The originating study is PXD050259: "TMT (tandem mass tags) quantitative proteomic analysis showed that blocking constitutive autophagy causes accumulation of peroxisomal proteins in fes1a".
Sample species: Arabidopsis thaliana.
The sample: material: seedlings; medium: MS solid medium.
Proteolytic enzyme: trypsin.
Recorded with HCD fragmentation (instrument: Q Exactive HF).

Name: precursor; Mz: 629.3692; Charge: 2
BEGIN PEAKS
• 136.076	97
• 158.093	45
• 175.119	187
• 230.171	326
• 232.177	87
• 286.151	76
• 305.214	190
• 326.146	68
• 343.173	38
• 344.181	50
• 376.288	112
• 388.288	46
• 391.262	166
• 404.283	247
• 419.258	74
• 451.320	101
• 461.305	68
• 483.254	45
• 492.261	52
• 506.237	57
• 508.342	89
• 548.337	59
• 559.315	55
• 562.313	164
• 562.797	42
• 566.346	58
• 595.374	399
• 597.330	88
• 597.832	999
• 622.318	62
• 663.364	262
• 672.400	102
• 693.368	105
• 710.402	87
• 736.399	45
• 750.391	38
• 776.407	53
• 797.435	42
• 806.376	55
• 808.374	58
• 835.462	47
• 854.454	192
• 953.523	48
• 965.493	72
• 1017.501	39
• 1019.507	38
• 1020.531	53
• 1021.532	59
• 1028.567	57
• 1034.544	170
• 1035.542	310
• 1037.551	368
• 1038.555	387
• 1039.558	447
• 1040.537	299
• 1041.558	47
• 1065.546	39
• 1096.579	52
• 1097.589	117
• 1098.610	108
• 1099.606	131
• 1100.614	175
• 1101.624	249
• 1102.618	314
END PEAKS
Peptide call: (tmtpro)-VGSDSGK(tmtpro) [near certain]
PTMs: a TMTpro tag on the N-terminus and a TMTpro tag on K7
Explained intensity: 23%
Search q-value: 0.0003
Taxon: Arabidopsis thaliana
Measured neutral mass: 1256.724 Da
Residues whose order the peaks leave open: none
Peak labels:
BEGIN PEAKS
• 136.076	97 "unassigned"
• 158.093	45 "unassigned"
• 175.119	187 "unassigned"
• 230.171	326 "unassigned"
• 232.177	87 "unassigned"
• 286.151	76 "unassigned"
• 305.214	190 "whole tag"
• 326.146	68 "unassigned"
• 343.173	38 "unassigned"
• 344.181	50 "unassigned"
• 376.288	112 "a1"
• 388.288	46 "unassigned"
• 391.262	166 "unassigned"
• 404.283	247 "b1"
• 419.258	74 "unassigned"
• 451.320	101 "y1"
• 461.305	68 "b2"
• 483.254	45 "unassigned"
• 492.261	52 "unassigned"
• 506.237	57 "unassigned"
• 508.342	89 "y2"
• 548.337	59 "b3"
• 559.315	55 "unassigned"
• 562.313	164 "unassigned"
• 562.797	42 "unassigned"
• 566.346	58 "unassigned"
• 595.374	399 "y3"
• 597.330	88 "unassigned"
• 597.832	999 "unassigned"
• 622.318	62 "unassigned"
• 663.364	262 "b4"
• 672.400	102 "unassigned"
• 693.368	105 "y4-NH3"
• 710.402	87 "y4"
• 736.399	45 "unassigned"
• 750.391	38 "b5"
• 776.407	53 "unassigned"
• 797.435	42 "y5"
• 806.376	55 "unassigned"
• 808.374	58 "unassigned"
• 835.462	47 "unassigned"
• 854.454	192 "y6"
• 953.523	48 "unassigned"
• 965.493	72 "unassigned"
• 1017.501	39 "unassigned"
• 1019.507	38 "unassigned"
• 1020.531	53 "unassigned"
• 1021.532	59 "unassigned"
• 1028.567	57 "unassigned"
• 1034.544	170 "unassigned"
• 1035.542	310 "unassigned"
• 1037.551	368 "unassigned"
• 1038.555	387 "unassigned"
• 1039.558	447 "unassigned"
• 1040.537	299 "unassigned"
• 1041.558	47 "unassigned"
• 1065.546	39 "unassigned"
• 1096.579	52 "unassigned"
• 1097.589	117 "unassigned"
• 1098.610	108 "unassigned"
• 1099.606	131 "unassigned"
• 1100.614	175 "unassigned"
• 1101.624	249 "unassigned"
• 1102.618	314 "unassigned"
END PEAKS